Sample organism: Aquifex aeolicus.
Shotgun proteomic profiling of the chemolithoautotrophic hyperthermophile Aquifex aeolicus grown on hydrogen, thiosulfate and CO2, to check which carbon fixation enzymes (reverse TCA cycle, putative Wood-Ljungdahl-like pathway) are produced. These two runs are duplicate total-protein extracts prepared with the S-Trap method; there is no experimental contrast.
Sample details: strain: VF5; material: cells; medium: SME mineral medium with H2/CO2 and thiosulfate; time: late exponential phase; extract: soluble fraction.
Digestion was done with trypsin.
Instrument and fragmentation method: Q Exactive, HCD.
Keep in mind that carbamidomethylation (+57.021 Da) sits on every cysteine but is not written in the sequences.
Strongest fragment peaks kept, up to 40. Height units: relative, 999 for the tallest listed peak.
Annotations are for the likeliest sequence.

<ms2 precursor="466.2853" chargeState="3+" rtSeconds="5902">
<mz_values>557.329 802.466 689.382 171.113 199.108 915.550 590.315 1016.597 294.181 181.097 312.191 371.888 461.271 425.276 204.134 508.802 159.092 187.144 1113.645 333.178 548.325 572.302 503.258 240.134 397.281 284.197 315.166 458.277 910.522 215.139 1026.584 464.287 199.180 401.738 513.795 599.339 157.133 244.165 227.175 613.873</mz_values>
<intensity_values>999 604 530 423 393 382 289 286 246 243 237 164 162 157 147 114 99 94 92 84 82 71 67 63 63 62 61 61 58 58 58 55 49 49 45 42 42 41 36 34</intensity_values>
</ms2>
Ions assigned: 204.134 = y_2 | 333.178 = y_3 | 461.271 = y_4 | 590.315 = y_5 | 689.382 = y_6 | 802.466 = y_7 | 401.738 = y_7^2 | 915.550 = y_8 | 458.277 = y_8^2 | 1016.597 = y_9 | 508.802 = y_9^2 | 1113.645 = y_10 | 557.329 = y_10^2 | 371.888 = y_10^3 | 613.873 = y_11^2 | 171.113 = b_2 | 284.197 = b_3 | 315.166 = y_3-H2O | 572.302 = y_5-H2O | 548.325 = y_10-H2O^2 | 464.287 = b_5-H2O | 181.097 = internal PT-H2O | 187.144 = internal TI-CO | 199.108 = internal PT | 199.180 = internal IL-CO | 215.139 = internal TI | 227.175 = internal IL | 294.181 = internal IPT-H2O | 312.191 = internal IPT | 425.276 = internal IPTI
What it could be:
#1 LGIPTILVEKEGK (prob. 99%)
Modified residues: none
Calculated monoisotopic mass: 1395.8337 Da
Precursor error: +0.3 ppm
Bonds covered: 10 of 12
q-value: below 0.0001
Observed mass: 1395.834 Da